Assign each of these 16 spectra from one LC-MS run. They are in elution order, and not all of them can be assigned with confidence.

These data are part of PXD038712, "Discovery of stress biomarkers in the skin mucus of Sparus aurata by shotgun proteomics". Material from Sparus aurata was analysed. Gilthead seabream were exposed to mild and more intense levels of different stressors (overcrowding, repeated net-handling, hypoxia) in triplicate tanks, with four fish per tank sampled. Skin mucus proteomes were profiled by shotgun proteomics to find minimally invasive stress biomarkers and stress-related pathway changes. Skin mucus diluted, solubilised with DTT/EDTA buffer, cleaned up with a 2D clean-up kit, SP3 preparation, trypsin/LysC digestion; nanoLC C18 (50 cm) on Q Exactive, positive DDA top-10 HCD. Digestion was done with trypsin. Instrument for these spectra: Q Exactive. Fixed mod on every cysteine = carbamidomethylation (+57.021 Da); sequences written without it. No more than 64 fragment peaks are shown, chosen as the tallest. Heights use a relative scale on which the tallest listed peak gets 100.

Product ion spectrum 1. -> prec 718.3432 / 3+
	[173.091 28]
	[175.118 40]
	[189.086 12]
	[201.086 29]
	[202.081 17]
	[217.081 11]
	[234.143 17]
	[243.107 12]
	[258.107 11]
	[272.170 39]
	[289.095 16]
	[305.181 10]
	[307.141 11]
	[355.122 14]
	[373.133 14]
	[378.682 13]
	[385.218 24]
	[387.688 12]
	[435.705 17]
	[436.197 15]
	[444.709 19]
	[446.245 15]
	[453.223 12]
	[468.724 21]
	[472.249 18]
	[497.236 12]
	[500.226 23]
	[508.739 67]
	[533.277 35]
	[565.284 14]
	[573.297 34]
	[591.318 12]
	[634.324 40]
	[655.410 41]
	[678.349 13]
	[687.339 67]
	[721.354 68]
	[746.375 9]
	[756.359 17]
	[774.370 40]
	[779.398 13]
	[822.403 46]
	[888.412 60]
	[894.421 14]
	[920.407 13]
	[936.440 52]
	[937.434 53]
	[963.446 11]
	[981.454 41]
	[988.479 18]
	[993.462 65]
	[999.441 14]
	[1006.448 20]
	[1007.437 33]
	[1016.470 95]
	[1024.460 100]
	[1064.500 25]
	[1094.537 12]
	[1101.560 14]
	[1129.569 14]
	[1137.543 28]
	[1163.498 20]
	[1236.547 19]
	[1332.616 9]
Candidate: unassigned
A peptide near this m/z would explain some peaks: AEGDAGPSCSSLASK (2+), giving 201.086 [b2], 234.143 [y2], 258.107 [b3], 305.181 [y3], 373.133 [b4], 936.440 [y9], 993.462 [y10], 1064.500 [y11], 1236.547 [y13]

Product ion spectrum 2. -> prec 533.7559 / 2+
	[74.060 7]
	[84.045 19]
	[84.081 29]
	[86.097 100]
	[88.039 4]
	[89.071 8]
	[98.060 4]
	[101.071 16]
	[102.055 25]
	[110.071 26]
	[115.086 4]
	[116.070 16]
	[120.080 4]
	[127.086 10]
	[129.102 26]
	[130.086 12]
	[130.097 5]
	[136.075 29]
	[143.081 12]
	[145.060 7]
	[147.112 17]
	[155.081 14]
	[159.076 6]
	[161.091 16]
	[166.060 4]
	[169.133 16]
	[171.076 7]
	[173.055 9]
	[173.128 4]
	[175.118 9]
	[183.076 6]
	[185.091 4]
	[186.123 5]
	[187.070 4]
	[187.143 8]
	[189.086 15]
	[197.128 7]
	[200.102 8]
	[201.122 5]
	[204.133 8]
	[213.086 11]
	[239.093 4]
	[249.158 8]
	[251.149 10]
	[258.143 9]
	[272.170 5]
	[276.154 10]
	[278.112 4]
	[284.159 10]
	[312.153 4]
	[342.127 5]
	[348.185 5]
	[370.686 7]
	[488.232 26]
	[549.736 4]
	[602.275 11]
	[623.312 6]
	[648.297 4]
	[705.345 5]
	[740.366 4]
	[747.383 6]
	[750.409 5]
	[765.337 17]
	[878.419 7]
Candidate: not identified

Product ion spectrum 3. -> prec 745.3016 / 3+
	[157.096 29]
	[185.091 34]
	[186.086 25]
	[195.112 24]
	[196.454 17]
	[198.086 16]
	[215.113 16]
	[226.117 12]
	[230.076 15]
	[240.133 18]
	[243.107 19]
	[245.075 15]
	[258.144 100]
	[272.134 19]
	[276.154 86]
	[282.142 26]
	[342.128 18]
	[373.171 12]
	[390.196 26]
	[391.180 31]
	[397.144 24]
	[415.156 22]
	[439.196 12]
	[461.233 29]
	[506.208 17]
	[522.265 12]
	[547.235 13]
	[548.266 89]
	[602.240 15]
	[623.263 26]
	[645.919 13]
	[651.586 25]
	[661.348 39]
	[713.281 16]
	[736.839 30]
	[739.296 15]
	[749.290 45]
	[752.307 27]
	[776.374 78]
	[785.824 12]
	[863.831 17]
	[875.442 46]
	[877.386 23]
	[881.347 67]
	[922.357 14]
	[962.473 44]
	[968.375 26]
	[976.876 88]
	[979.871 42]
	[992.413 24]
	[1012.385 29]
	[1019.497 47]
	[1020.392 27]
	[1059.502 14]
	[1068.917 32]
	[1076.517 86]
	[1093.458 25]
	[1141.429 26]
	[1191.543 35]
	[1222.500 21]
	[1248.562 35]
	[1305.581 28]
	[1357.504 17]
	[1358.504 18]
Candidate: none found

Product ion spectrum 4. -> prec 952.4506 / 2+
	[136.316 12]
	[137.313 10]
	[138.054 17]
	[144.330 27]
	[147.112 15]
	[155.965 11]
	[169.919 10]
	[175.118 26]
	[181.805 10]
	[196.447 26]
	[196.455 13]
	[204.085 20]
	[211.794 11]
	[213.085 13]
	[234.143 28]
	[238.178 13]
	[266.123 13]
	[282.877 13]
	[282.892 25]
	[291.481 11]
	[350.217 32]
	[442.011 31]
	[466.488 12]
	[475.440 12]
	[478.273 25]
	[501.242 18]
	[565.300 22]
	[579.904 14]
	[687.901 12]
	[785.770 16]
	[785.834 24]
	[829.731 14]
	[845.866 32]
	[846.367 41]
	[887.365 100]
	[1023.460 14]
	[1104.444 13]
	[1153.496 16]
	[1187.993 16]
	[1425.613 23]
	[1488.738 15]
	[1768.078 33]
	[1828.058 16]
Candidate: unidentified

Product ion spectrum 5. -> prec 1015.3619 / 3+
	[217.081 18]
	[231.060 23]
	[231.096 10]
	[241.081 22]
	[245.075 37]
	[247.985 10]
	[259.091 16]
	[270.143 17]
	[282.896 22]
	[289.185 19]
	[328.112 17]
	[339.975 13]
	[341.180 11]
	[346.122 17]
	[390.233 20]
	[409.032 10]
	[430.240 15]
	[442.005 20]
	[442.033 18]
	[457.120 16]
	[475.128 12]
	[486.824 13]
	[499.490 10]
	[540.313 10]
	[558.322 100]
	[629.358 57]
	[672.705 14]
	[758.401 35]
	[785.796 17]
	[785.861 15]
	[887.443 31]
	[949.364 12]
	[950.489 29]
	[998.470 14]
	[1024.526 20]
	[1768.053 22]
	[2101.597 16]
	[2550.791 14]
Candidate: no peptide assigned

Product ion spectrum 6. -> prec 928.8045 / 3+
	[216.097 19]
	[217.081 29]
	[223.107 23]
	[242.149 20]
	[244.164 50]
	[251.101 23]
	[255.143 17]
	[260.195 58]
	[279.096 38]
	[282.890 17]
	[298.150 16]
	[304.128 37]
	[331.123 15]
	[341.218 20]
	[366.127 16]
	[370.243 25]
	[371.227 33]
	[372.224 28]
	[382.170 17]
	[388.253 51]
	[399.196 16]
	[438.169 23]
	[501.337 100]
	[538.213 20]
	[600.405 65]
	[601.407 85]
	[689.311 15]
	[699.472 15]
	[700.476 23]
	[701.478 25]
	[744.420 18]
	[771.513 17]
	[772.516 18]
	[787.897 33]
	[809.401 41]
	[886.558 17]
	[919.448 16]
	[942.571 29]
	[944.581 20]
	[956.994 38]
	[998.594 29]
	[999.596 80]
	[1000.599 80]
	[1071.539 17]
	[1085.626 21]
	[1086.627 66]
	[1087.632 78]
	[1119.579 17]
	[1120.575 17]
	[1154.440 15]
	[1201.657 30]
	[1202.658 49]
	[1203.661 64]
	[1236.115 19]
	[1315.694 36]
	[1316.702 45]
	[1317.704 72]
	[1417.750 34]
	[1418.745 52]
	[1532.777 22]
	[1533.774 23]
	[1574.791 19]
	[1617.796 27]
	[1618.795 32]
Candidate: not identified

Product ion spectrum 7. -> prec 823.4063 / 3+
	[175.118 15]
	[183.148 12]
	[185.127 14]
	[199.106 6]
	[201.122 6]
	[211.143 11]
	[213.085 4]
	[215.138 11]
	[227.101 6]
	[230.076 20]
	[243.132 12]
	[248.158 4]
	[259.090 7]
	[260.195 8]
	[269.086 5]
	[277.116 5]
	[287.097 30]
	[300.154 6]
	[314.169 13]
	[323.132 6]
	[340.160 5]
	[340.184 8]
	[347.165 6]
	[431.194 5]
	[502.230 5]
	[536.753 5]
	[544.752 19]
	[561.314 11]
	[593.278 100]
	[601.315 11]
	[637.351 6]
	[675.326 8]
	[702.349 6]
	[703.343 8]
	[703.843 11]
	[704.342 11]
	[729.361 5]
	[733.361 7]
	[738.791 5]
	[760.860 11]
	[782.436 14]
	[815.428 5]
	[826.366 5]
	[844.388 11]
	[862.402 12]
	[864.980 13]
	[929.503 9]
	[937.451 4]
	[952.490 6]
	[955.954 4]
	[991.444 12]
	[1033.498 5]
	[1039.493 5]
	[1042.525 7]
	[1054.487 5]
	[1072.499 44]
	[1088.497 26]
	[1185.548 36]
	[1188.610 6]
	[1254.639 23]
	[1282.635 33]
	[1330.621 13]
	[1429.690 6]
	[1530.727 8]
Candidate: none found

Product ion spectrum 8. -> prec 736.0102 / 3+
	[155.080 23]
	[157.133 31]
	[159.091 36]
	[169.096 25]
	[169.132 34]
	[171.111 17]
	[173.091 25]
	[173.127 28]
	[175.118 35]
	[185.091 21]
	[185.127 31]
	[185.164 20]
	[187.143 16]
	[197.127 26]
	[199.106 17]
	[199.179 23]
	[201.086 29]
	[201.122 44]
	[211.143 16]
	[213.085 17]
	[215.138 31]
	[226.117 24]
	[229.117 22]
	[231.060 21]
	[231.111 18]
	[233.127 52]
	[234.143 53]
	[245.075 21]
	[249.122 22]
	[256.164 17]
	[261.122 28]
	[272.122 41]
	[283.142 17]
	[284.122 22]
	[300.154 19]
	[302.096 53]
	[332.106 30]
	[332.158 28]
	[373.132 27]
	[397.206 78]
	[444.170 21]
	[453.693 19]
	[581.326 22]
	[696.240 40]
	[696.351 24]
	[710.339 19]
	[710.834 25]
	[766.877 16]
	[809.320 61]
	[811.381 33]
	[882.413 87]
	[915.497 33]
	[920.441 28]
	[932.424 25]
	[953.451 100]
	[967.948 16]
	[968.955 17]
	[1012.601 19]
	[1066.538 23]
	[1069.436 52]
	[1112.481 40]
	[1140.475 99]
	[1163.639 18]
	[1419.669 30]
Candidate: unassigned

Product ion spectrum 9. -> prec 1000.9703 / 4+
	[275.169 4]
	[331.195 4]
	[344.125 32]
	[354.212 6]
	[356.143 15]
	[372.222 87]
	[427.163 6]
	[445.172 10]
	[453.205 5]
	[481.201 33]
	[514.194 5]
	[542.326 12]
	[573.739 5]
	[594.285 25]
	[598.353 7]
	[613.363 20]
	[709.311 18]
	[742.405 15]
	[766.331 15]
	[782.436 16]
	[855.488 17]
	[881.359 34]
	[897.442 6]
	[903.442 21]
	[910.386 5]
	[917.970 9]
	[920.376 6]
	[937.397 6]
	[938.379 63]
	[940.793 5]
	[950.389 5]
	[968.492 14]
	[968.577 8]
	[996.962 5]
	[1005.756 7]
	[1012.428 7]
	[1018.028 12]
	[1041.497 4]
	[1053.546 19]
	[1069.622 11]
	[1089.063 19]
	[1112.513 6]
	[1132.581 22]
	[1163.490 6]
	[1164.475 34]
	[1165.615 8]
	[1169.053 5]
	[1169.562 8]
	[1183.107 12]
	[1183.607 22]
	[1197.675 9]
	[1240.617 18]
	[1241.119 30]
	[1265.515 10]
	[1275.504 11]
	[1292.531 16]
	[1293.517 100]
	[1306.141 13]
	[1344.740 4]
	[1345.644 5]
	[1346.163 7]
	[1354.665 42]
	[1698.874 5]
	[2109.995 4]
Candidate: NGAGNLM(ox)DFLDEPFPDVGTYEDFHTIDWLREKSR
Match confidence: 55%
Not ruled out: anything else (confidence 45%)
Annotation: 1306.141 [y21++], 1354.665 [y22++], 903.442 [y22+++], 1293.517 [b12], 1345.644 [y22-H2O++], 1346.163 [y22-NH3++]

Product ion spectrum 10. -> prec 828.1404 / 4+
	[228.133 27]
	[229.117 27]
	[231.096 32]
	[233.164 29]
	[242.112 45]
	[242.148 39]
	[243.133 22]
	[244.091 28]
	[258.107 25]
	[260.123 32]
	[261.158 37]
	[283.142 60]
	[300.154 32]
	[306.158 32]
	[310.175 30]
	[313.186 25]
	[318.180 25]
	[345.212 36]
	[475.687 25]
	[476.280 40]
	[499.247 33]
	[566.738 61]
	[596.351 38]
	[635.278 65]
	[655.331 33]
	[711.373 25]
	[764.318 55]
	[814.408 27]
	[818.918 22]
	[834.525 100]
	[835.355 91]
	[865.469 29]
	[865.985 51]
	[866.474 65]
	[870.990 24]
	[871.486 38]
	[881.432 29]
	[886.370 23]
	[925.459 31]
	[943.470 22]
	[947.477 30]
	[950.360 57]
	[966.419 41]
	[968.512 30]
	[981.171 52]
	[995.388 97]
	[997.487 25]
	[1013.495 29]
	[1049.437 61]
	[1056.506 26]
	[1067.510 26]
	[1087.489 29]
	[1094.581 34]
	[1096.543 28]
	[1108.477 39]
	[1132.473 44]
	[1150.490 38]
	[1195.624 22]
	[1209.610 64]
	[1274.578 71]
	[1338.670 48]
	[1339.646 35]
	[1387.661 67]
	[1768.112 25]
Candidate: unknown

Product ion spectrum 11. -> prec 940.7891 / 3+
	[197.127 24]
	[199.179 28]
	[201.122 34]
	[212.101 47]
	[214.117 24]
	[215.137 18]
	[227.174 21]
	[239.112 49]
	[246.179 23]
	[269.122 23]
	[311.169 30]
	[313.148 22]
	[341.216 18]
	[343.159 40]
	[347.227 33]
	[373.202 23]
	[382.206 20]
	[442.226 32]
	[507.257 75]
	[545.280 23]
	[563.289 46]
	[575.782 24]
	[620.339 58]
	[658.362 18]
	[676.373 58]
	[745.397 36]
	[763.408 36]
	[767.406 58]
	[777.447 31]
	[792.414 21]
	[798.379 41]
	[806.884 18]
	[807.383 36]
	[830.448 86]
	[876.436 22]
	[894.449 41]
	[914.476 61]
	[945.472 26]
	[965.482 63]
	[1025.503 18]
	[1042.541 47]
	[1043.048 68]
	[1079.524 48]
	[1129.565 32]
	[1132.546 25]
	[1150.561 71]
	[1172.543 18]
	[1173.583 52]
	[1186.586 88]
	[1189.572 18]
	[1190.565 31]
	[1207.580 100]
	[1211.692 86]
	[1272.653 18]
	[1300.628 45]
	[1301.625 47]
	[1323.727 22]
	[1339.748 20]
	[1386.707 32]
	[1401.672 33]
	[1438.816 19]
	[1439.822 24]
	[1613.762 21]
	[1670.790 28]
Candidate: not identified

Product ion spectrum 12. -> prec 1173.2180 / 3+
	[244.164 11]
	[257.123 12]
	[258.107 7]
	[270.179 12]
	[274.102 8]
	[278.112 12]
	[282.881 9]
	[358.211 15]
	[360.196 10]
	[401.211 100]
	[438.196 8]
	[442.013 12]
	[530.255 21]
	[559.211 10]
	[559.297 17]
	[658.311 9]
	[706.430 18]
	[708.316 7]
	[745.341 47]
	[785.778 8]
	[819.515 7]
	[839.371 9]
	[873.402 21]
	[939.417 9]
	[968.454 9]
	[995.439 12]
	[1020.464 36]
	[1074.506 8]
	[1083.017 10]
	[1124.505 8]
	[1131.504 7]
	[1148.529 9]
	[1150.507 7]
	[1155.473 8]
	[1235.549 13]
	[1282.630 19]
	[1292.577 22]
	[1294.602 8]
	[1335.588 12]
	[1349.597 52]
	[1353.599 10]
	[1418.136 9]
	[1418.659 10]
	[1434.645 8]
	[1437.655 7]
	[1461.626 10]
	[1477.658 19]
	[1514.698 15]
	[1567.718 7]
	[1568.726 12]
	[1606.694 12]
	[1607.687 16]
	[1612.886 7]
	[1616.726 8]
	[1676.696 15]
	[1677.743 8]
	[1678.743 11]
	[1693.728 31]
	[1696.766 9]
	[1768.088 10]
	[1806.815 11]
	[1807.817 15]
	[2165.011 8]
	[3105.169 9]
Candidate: no peptide assigned
A peptide near this m/z would explain some peaks: SFSSEGIMGVQQTPLFISEQGGSQFQSQEPER (3+), giving 401.211 [y3], 530.255 [y4], 658.311 [y5], 708.316 [b7], 873.402 [y7], 1148.529 [y9], 1477.658 [y13], 1806.815 [y16]

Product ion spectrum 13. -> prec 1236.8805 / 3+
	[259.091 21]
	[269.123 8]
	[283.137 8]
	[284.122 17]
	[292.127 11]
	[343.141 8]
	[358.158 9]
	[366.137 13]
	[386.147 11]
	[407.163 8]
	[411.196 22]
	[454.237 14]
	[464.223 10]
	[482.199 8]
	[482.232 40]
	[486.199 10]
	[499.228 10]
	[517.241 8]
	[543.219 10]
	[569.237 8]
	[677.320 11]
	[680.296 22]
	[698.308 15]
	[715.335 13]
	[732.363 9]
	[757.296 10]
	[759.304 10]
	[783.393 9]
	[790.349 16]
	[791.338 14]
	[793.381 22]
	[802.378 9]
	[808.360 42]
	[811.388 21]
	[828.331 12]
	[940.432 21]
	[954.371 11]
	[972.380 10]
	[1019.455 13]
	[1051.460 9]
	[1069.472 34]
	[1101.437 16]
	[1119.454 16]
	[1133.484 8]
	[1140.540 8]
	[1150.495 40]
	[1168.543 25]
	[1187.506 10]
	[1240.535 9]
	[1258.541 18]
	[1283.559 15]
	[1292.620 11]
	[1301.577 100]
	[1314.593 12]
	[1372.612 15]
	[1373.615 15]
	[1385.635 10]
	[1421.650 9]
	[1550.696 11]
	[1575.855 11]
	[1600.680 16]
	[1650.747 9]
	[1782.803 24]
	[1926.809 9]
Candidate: unassigned

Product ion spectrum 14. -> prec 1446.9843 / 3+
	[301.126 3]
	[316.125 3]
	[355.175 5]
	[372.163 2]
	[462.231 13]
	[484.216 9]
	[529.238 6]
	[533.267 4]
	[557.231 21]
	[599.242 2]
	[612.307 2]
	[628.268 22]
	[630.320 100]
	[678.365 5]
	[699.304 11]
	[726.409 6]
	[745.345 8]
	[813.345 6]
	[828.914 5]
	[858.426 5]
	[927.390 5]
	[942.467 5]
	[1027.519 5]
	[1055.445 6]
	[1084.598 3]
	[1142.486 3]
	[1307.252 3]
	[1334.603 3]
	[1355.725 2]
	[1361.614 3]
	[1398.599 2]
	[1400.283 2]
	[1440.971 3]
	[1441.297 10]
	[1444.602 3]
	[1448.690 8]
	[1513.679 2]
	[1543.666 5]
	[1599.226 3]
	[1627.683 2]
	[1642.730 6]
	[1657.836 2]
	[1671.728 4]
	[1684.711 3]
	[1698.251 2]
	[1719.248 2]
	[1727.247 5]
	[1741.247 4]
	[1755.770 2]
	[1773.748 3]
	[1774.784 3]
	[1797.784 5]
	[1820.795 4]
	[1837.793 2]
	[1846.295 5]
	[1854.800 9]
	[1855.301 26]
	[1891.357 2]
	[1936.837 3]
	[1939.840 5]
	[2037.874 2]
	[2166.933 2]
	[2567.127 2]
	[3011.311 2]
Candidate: none found

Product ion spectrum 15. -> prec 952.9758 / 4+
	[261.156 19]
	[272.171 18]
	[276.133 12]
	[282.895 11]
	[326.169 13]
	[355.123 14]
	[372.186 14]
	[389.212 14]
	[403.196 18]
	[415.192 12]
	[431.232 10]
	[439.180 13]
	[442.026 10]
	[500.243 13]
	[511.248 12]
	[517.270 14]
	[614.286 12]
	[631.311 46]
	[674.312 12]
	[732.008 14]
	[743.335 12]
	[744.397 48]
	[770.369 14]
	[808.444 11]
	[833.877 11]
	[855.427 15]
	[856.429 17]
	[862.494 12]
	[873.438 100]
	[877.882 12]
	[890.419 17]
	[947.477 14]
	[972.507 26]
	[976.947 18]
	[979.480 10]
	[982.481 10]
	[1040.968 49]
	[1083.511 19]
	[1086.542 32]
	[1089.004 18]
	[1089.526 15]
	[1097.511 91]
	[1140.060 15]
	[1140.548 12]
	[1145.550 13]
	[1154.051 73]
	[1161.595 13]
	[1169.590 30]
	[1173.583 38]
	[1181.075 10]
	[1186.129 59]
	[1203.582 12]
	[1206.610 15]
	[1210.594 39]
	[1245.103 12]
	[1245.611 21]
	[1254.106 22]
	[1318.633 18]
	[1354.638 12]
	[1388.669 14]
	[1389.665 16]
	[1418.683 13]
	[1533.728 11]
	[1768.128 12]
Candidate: no peptide assigned

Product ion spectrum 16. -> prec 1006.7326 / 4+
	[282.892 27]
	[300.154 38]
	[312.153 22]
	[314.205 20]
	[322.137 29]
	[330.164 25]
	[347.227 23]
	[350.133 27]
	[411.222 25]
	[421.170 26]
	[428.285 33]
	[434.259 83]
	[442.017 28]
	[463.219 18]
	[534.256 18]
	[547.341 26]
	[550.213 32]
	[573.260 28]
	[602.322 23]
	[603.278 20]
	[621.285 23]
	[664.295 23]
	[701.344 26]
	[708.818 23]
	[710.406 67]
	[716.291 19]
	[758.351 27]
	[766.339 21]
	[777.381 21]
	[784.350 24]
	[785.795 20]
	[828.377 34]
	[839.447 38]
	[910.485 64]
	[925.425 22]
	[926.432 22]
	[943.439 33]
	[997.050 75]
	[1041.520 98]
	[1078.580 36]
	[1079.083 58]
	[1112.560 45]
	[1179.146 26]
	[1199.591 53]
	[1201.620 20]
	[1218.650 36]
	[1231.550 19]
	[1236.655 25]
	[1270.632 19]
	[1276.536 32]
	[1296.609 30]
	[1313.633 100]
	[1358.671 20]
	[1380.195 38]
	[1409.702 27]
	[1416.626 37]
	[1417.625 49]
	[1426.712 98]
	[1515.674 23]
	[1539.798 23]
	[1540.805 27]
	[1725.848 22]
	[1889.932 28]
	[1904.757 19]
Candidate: unknown